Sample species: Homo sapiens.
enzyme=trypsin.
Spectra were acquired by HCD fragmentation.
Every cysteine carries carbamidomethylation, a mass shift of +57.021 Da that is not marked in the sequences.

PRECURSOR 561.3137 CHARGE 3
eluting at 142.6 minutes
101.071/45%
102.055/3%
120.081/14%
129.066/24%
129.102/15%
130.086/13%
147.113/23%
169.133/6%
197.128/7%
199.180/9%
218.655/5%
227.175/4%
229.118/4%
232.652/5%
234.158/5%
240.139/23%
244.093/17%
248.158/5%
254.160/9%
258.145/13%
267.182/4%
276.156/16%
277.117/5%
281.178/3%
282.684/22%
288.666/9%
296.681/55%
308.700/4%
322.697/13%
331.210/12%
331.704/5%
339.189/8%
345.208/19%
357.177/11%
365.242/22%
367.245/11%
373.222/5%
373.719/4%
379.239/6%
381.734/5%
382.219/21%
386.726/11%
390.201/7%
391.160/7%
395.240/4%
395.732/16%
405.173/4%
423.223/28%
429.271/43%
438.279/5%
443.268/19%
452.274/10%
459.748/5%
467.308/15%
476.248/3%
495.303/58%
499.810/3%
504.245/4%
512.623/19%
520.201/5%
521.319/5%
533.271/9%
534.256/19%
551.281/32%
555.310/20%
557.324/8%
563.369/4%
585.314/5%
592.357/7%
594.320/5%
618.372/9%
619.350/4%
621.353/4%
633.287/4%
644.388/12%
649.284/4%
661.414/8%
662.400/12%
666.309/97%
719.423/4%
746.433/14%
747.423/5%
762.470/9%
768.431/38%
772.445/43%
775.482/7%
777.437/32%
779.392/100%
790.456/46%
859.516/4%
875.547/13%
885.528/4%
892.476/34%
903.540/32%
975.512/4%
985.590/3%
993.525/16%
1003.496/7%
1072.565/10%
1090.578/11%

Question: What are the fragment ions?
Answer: 147.113: y1 +K; 276.156: y2 +E; 423.223: y3 +F; 551.281: y4 +Q; 666.309: y5 +D; 779.392: y6 +L; 390.201: y6^2; 892.476: y7 +L; 993.525: y8 +T; 1090.578: y9 +P; 594.320: y10^2 +P; 777.437: y13^2 +PRL; 129.066: b2 +GA; 382.219: b4 +PR; 495.303: b5 +L; 248.158: b5^2; 592.357: b6 +P; 296.681: b6^2; 345.208: b7^2 +P; 790.456: b8 +T; 395.732: b8^2; 903.540: b9 +L; 452.274: b9^2; 129.102: y1-H2O; 130.086: y1-NH3; 258.145: y2-H2O; 533.271: y4-H2O; 534.256: y4-NH3; 649.284: y5-NH3; 975.512: y8-H2O; 1072.565: y9-H2O; 585.314: y10-H2O^2; 768.431: y13-H2O^2; 772.445: b8-H2O; 386.726: b8-H2O^2; 885.528: b9-H2O; 443.268: b9-H2O^2; 499.810: b10-H2O^2; 557.324: b11-H2O^2; 621.353: b12-H2O^2; 101.071: a2; 467.308: a5; 875.547: a9; 555.310: parent-H2O^3; 199.180: int. LL-CO; 227.175: int. LL; 229.118: int. LD; 244.093: int. DQ; 254.160: int. PR; 277.117: int. FE; 357.177: int. LDQ; 367.245: int. PRL; 391.160: int. DQF; 438.279: int. APRL; 504.245: int. LDQF; 520.201: int. DQFE; 662.400: int. PRLPPT; 102.055: imm. E; 120.081: imm. F

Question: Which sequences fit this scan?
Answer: GAPRLPPTLLDQFEK
Estimated confidence: 0.99

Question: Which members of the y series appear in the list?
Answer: y1, y2, y3, y4, y5, y6, y7, y8, y9, y10 and y13.